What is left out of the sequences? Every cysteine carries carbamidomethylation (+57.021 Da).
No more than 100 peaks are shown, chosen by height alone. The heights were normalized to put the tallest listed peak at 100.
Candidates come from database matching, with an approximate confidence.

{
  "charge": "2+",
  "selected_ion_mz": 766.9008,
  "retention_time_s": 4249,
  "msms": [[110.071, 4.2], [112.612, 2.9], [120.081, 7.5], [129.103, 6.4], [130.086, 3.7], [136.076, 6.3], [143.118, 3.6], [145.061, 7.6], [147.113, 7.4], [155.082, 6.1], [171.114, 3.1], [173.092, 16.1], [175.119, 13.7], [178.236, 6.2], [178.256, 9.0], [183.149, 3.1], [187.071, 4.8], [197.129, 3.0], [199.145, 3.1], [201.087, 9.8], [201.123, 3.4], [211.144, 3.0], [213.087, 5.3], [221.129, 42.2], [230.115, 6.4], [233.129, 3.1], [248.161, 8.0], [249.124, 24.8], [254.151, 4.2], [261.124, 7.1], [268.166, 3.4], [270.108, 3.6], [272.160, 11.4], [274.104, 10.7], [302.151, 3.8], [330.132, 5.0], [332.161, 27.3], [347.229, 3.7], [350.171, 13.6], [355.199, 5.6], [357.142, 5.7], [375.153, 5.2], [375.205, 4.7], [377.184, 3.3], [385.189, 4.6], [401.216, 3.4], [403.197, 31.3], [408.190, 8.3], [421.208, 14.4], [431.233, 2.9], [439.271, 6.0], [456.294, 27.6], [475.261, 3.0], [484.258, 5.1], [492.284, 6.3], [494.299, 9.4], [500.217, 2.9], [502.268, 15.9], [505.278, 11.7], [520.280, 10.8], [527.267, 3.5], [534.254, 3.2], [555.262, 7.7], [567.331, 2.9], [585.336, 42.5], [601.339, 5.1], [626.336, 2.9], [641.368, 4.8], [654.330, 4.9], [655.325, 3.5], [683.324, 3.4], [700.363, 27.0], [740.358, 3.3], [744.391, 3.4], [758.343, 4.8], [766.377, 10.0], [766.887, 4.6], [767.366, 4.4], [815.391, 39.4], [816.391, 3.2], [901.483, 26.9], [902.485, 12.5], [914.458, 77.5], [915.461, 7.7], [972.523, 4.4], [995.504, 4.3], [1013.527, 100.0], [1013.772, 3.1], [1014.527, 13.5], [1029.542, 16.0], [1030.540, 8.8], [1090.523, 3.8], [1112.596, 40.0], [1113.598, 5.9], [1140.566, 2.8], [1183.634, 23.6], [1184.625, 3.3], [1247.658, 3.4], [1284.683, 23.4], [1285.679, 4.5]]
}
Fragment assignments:
mz,ion
175.119,y1 +R
456.294,y4 +PLA
585.336,y5 +E
700.363,y6 +D
815.391,y7 +D
914.458,y8 +V
1013.527,y9 +V
1112.596,y10 +V
1183.634,y11 +A
1284.683,y12 +T
249.124,b2 +TF
350.171,b3 +T
421.208,b4 +A
520.280,b5 +V
439.271,y4-17
567.331,y5-18
332.161,b3-18
403.197,b4-18
502.268,b5-18
601.339,b6-18
221.129,a2
492.284,a5
143.118,int. AV-28
155.082,int. TA-18
171.114,int. AV
173.092,int. TA
183.149,int. PL-28
199.145,int. VV
211.144,int. PL
254.151,int. TAV-18
272.160,int. TAV
330.132,int. VDD
120.081,Imm-F
816.391,y7 iso1
915.461,y8 iso1
1014.527,y9 iso1
1113.598,y10 iso1
1285.679,y12 iso1
Sequence: TFTAVVVDDEPLAR
Match probability: 0.99
Formula: C68H109N17O23
Explained intensity: 67%
Bonds covered: 10 of 13
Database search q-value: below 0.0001
Measured neutral mass: 1531.787 Da
Residues the ladder does not order: T1-F2, P11-A13
Looks chimeric with: SGETQGAPYFFVTK, charge 2, m/z 766.38; its peaks: b2 145.061, y1 147.113, y2 248.161, b3 274.104, y3 347.229, b4 375.153, y4 494.299, y5 641.368, y7 901.483, y8 972.523, y9 1029.542

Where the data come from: Organism(s): Moorella thermoacetica ATCC 39073. Proteolytic enzyme: trypsin. Instrument: Orbitrap Fusion Lumos (fragmentation by HCD).